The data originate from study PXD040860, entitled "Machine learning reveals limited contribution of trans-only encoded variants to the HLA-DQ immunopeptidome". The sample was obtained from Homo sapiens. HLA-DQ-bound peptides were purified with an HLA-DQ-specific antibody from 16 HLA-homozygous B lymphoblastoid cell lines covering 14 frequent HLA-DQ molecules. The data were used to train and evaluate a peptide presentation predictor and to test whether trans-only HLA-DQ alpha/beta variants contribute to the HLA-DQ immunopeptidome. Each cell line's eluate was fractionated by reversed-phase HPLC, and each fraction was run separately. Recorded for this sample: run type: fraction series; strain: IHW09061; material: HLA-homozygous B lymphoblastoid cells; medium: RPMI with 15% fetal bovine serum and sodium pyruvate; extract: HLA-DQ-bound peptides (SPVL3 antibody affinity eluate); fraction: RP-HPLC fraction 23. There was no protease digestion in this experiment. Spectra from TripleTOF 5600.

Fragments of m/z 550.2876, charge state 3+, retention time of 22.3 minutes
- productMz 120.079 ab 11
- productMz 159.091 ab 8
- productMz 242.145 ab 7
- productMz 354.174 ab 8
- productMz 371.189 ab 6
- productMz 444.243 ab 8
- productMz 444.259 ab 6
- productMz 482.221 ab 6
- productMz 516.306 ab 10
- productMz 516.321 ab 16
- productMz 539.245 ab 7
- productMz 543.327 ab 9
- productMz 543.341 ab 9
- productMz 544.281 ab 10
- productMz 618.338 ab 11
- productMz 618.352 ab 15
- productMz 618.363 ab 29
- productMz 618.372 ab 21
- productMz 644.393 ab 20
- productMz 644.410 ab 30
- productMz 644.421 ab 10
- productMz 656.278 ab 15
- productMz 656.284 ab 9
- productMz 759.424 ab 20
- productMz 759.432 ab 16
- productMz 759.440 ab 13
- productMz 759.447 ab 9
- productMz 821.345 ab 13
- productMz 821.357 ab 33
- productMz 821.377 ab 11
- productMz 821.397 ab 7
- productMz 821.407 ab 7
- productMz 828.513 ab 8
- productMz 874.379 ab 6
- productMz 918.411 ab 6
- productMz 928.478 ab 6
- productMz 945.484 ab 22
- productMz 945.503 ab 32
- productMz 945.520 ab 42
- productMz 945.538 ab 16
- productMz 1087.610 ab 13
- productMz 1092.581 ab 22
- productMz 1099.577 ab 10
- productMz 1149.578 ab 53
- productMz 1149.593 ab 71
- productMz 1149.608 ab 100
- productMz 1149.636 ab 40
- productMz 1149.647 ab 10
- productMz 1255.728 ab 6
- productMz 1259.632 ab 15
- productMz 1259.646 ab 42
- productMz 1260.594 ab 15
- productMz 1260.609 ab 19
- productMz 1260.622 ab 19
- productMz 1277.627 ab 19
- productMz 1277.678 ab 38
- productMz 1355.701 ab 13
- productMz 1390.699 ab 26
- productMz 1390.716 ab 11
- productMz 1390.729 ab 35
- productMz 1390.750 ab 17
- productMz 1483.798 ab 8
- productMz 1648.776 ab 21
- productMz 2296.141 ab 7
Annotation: 516.321 = y4, 644.410 = y5, 759.432 = y6, 945.520 = y7, 1092.581 = y8, 1149.608 = y9, 1277.678 = y10, 1390.750 = y11, 928.478 = y7-NH3, 1259.646 = y10-H2O, 1260.622 = y10-NH3, 482.221 = b4-H2O, 539.245 = b5-H2O, 544.281 = prec-H2O³⁺, 120.079 = imm. F, 159.091 = imm. W
Proposed sequence: EELQGFWDKEVLR (0.99)
Mods: none
Molecular formula: C75H113N19O23
Calculated monoisotopic mass: 1647.8257 Da
Precursor error: +9.3 ppm
Intensity explained: 33%
Organism: Homo sapiens
Stretches of unproven order: E10-R13